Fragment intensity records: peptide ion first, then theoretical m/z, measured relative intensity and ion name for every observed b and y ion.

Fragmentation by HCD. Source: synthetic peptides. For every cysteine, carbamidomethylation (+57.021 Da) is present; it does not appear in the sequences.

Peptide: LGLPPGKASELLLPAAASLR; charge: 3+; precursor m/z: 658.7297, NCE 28
m/z: 171.113, ab: 1, annotation: b2
m/z: 175.119, ab: 1, annotation: y1
m/z: 284.197, ab: 6, annotation: b3
m/z: 343.203, ab: 42, annotation: y7 2+
m/z: 375.235, ab: 1, annotation: y3
m/z: 381.250, ab: 2, annotation: b4
m/z: 399.745, ab: 5, annotation: y8 2+
m/z: 446.272, ab: 3, annotation: y4
m/z: 475.769, ab: 3, annotation: b10 2+
m/z: 517.309, ab: 9, annotation: y5
m/z: 532.311, ab: 13, annotation: b11 2+
m/z: 588.346, ab: 8, annotation: y6
m/z: 588.853, ab: 7, annotation: b12 2+
m/z: 685.399, ab: 100, annotation: y7
m/z: 797.470, ab: 3, annotation: y16 2+
m/z: 798.483, ab: 11, annotation: y8
m/z: 845.996, ab: 16, annotation: y17 2+
m/z: 911.567, ab: 3, annotation: y9
m/z: 950.531, ab: 6, annotation: b10
m/z: 1063.615, ab: 13, annotation: b11
m/z: 1176.699, ab: 13, annotation: b12
m/z: 1289.783, ab: 6, annotation: b13

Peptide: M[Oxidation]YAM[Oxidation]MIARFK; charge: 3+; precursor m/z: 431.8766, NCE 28
m/z: 147.113, ab: 40, annotation: y1
m/z: 261.163, ab: 8, annotation: y4 2+
m/z: 294.181, ab: 8, annotation: y2
m/z: 311.106, ab: 3, annotation: b2
m/z: 317.705, ab: 9, annotation: y5 2+
m/z: 382.143, ab: 7, annotation: b3
m/z: 383.226, ab: 8, annotation: y6 2+
m/z: 450.282, ab: 8, annotation: y3
m/z: 456.743, ab: 16, annotation: y7 2+
m/z: 492.262, ab: 27, annotation: y8 2+
m/z: 521.319, ab: 100, annotation: y4
m/z: 529.179, ab: 14, annotation: b4
m/z: 573.794, ab: 14, annotation: y9 2+
m/z: 634.404, ab: 31, annotation: y5
m/z: 765.444, ab: 24, annotation: y6

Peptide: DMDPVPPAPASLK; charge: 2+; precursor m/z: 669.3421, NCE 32
m/z: 147.113, ab: 1, annotation: y1
m/z: 247.075, ab: 7, annotation: b2
m/z: 342.208, ab: 2, annotation: y7 2+
m/z: 362.102, ab: 11, annotation: b3
m/z: 390.734, ab: 46, annotation: y8 2+
m/z: 459.154, ab: 14, annotation: b4
m/z: 515.319, ab: 11, annotation: y5
m/z: 558.223, ab: 5, annotation: b5
m/z: 586.356, ab: 2, annotation: y6
m/z: 683.409, ab: 9, annotation: y7
m/z: 780.461, ab: 100, annotation: y8
m/z: 879.530, ab: 3, annotation: y9
m/z: 976.583, ab: 10, annotation: y10
m/z: 1091.609, ab: 2, annotation: y11

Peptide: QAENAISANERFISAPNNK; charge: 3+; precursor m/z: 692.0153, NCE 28
m/z: 147.113, ab: 3, annotation: y1
m/z: 200.103, ab: 12, annotation: b2
m/z: 261.156, ab: 5, annotation: y2
m/z: 329.146, ab: 7, annotation: b3
m/z: 472.251, ab: 20, annotation: y4
m/z: 514.226, ab: 3, annotation: b5
m/z: 543.289, ab: 5, annotation: y5
m/z: 630.321, ab: 10, annotation: y6
m/z: 645.333, ab: 7, annotation: y11 2+
m/z: 680.852, ab: 15, annotation: y12 2+
m/z: 724.368, ab: 100, annotation: y13 2+
m/z: 743.405, ab: 2, annotation: y7
m/z: 780.910, ab: 53, annotation: y14 2+
m/z: 816.429, ab: 24, annotation: y15 2+
m/z: 873.450, ab: 20, annotation: y16 2+
m/z: 890.473, ab: 2, annotation: y8
m/z: 937.971, ab: 27, annotation: y17 2+
m/z: 964.466, ab: 2, annotation: b18 2+
m/z: 973.490, ab: 8, annotation: y18 2+
m/z: 1028.464, ab: 3, annotation: b10

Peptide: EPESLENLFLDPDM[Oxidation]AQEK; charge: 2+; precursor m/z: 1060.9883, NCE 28
m/z: 147.113, ab: 3, annotation: y1
m/z: 227.103, ab: 3, annotation: b2
m/z: 276.155, ab: 4, annotation: y2
m/z: 356.145, ab: 2, annotation: b3
m/z: 404.214, ab: 4, annotation: y3
m/z: 443.177, ab: 3, annotation: b4
m/z: 475.251, ab: 7, annotation: y4
m/z: 556.261, ab: 9, annotation: b5
m/z: 622.286, ab: 11, annotation: y5
m/z: 685.304, ab: 9, annotation: b6
m/z: 737.313, ab: 3, annotation: y6
m/z: 783.361, ab: 2, annotation: y13 2+
m/z: 799.347, ab: 8, annotation: b7
m/z: 834.366, ab: 100, annotation: y7
m/z: 912.431, ab: 16, annotation: b8
m/z: 949.393, ab: 59, annotation: y8
m/z: 996.467, ab: 4, annotation: y17 2+
m/z: 1059.499, ab: 9, annotation: b9
m/z: 1062.477, ab: 39, annotation: y9
m/z: 1172.583, ab: 6, annotation: b10
m/z: 1209.546, ab: 52, annotation: y10
m/z: 1287.610, ab: 8, annotation: b11
m/z: 1322.630, ab: 11, annotation: y11
m/z: 1436.673, ab: 11, annotation: y12
m/z: 1565.715, ab: 5, annotation: y13

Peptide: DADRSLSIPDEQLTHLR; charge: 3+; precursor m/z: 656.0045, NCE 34
m/z: 175.119, ab: 24, annotation: y1
m/z: 187.071, ab: 4, annotation: b2
m/z: 213.135, ab: 5, annotation: y3 2+
m/z: 263.658, ab: 5, annotation: y4 2+
m/z: 288.203, ab: 15, annotation: y2
m/z: 320.200, ab: 4, annotation: y5 2+
m/z: 373.177, ab: 5, annotation: b7 2+
m/z: 384.230, ab: 2, annotation: y6 2+
m/z: 425.262, ab: 23, annotation: y3
m/z: 448.751, ab: 7, annotation: y7 2+
m/z: 458.199, ab: 4, annotation: b4
m/z: 506.265, ab: 5, annotation: y8 2+
m/z: 526.310, ab: 61, annotation: y4
m/z: 545.231, ab: 6, annotation: b5
m/z: 554.791, ab: 60, annotation: y9 2+
m/z: 611.333, ab: 2, annotation: y10 2+
m/z: 639.394, ab: 53, annotation: y5
m/z: 658.315, ab: 16, annotation: b6
m/z: 745.348, ab: 100, annotation: b7
m/z: 767.452, ab: 32, annotation: y6
m/z: 858.432, ab: 98, annotation: b8
m/z: 890.471, ab: 1, annotation: y15 2+
m/z: 896.495, ab: 31, annotation: y7
m/z: 955.484, ab: 2, annotation: b9
m/z: 1011.522, ab: 37, annotation: y8
m/z: 1070.511, ab: 17, annotation: b10
m/z: 1108.575, ab: 66, annotation: y9
m/z: 1199.554, ab: 10, annotation: b11
m/z: 1327.612, ab: 6, annotation: b12

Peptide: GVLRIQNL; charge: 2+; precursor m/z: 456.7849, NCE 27
m/z: 132.102, ab: 26, annotation: y1
m/z: 157.097, ab: 35, annotation: b2
m/z: 246.145, ab: 33, annotation: y2
m/z: 270.181, ab: 5, annotation: b3
m/z: 334.216, ab: 8, annotation: b6 2+
m/z: 374.203, ab: 7, annotation: y3
m/z: 391.238, ab: 13, annotation: b7 2+
m/z: 426.282, ab: 20, annotation: b4
m/z: 539.366, ab: 23, annotation: b5
m/z: 643.389, ab: 28, annotation: y5
m/z: 667.425, ab: 100, annotation: b6
m/z: 756.473, ab: 94, annotation: y6
m/z: 781.468, ab: 66, annotation: b7

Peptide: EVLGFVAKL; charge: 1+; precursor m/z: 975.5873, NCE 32
m/z: 229.118, ab: 62, annotation: b2
m/z: 260.197, ab: 73, annotation: y2
m/z: 331.234, ab: 51, annotation: y3
m/z: 342.202, ab: 21, annotation: b3
m/z: 399.224, ab: 68, annotation: b4
m/z: 430.302, ab: 39, annotation: y4
m/z: 546.292, ab: 100, annotation: b5
m/z: 577.371, ab: 21, annotation: y5
m/z: 634.392, ab: 29, annotation: y6
m/z: 645.361, ab: 33, annotation: b6
m/z: 716.398, ab: 12, annotation: b7
m/z: 747.476, ab: 23, annotation: y7
m/z: 844.493, ab: 8, annotation: b8

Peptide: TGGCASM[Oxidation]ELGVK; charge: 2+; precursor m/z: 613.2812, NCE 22
m/z: 147.113, ab: 38, annotation: y1
m/z: 159.076, ab: 17, annotation: b2
m/z: 216.098, ab: 12, annotation: b3
m/z: 246.181, ab: 7, annotation: y2
m/z: 303.203, ab: 51, annotation: y3
m/z: 376.129, ab: 41, annotation: b4
m/z: 416.287, ab: 16, annotation: y4
m/z: 447.166, ab: 29, annotation: b5
m/z: 505.736, ab: 41, annotation: y9 2+
m/z: 534.247, ab: 73, annotation: y10 2+
m/z: 545.329, ab: 12, annotation: y5
m/z: 562.757, ab: 32, annotation: y11 2+
m/z: 681.233, ab: 1, annotation: b7
m/z: 692.365, ab: 21, annotation: y6
m/z: 779.397, ab: 100, annotation: y7
m/z: 810.276, ab: 7, annotation: b8
m/z: 850.434, ab: 90, annotation: y8
m/z: 923.360, ab: 20, annotation: b9
m/z: 980.381, ab: 5, annotation: b10
m/z: 1010.465, ab: 14, annotation: y9
m/z: 1067.486, ab: 18, annotation: y10
m/z: 1079.450, ab: 22, annotation: b11
m/z: 1124.507, ab: 6, annotation: y11

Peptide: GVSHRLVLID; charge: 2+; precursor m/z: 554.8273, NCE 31
m/z: 134.045, ab: 3, annotation: y1
m/z: 157.097, ab: 5, annotation: b2
m/z: 244.129, ab: 1, annotation: b3
m/z: 247.129, ab: 22, annotation: y2
m/z: 269.148, ab: 2, annotation: b5 2+
m/z: 325.690, ab: 13, annotation: b6 2+
m/z: 360.213, ab: 5, annotation: y3
m/z: 375.224, ab: 62, annotation: b7 2+
m/z: 431.767, ab: 100, annotation: b8 2+
m/z: 433.266, ab: 4, annotation: y7 2+
m/z: 476.782, ab: 7, annotation: y8 2+
m/z: 488.309, ab: 25, annotation: b9 2+
m/z: 537.289, ab: 5, annotation: b5
m/z: 650.373, ab: 6, annotation: b6
m/z: 728.466, ab: 4, annotation: y6
m/z: 749.442, ab: 29, annotation: b7
m/z: 862.526, ab: 56, annotation: b8
m/z: 865.525, ab: 4, annotation: y7
m/z: 952.557, ab: 14, annotation: y8
m/z: 975.610, ab: 2, annotation: b9

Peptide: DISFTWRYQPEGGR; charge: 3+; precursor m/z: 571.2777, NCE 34
m/z: 175.119, ab: 17, annotation: y1
m/z: 229.118, ab: 22, annotation: b2
m/z: 258.132, ab: 3, annotation: y5 2+
m/z: 289.162, ab: 12, annotation: y3
m/z: 316.150, ab: 6, annotation: b3
m/z: 418.204, ab: 2, annotation: y4
m/z: 481.744, ab: 4, annotation: y8 2+
m/z: 515.257, ab: 17, annotation: y5
m/z: 574.783, ab: 14, annotation: y9 2+
m/z: 625.307, ab: 29, annotation: y10 2+
m/z: 643.316, ab: 2, annotation: y6
m/z: 698.841, ab: 23, annotation: y11 2+
m/z: 742.357, ab: 100, annotation: y12 2+
m/z: 806.379, ab: 4, annotation: y7

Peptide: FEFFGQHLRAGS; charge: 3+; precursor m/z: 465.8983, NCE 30
m/z: 106.050, ab: 19, annotation: y1
m/z: 163.071, ab: 1, annotation: y2
m/z: 277.118, ab: 46, annotation: b2
m/z: 320.680, ab: 20, annotation: y6 2+
m/z: 384.709, ab: 2, annotation: y7 2+
m/z: 390.210, ab: 27, annotation: y4
m/z: 413.220, ab: 43, annotation: y8 2+
m/z: 486.754, ab: 65, annotation: y9 2+
m/z: 503.294, ab: 33, annotation: y5
m/z: 560.288, ab: 100, annotation: y10 2+
m/z: 624.810, ab: 28, annotation: y11 2+
m/z: 640.353, ab: 45, annotation: y6
m/z: 768.411, ab: 8, annotation: y7
m/z: 825.433, ab: 46, annotation: y8
m/z: 972.501, ab: 13, annotation: y9

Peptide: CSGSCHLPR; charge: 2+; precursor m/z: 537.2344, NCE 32
m/z: 175.119, ab: 30, annotation: y1
m/z: 248.070, ab: 12, annotation: b2
m/z: 272.172, ab: 100, annotation: y2
m/z: 385.256, ab: 28, annotation: y3
m/z: 413.703, ab: 16, annotation: y7 2+
m/z: 457.219, ab: 33, annotation: y8 2+
m/z: 522.315, ab: 17, annotation: y4
m/z: 682.345, ab: 26, annotation: y5
m/z: 689.213, ab: 20, annotation: b6
m/z: 769.377, ab: 19, annotation: y6
m/z: 826.399, ab: 81, annotation: y7
m/z: 913.431, ab: 30, annotation: y8

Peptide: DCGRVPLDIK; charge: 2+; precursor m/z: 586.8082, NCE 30
m/z: 147.113, ab: 27, annotation: y1
m/z: 260.197, ab: 58, annotation: y2
m/z: 276.065, ab: 2, annotation: b2
m/z: 375.224, ab: 4, annotation: y3
m/z: 457.213, ab: 8, annotation: b8 2+
m/z: 489.187, ab: 3, annotation: b4
m/z: 529.295, ab: 24, annotation: y9 2+
m/z: 585.361, ab: 4, annotation: y5
m/z: 588.256, ab: 6, annotation: b5
m/z: 798.393, ab: 16, annotation: b7
m/z: 897.552, ab: 1, annotation: y8
m/z: 913.420, ab: 100, annotation: b8
m/z: 1026.504, ab: 18, annotation: b9